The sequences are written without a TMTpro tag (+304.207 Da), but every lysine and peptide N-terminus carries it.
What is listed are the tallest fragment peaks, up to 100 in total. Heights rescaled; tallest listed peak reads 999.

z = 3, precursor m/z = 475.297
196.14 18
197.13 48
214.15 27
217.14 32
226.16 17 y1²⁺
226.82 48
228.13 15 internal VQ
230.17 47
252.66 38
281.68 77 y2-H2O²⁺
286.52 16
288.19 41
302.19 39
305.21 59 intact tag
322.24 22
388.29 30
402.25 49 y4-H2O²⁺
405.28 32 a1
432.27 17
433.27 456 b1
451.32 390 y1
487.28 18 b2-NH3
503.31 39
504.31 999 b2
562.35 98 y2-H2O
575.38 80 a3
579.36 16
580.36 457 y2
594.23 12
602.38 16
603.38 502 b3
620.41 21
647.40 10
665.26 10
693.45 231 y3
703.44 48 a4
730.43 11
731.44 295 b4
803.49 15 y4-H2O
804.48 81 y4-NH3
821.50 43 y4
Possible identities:
1) QAVQIEK	99%
Modifications: only the fixed ones
Calculated mass: 1422.8692 Da
Intensity explained: 88%
Bond coverage: 6 of 6
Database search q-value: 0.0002
Order taken from the database: none

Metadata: Enzyme: trypsin. Source instrument: Orbitrap Fusion Lumos.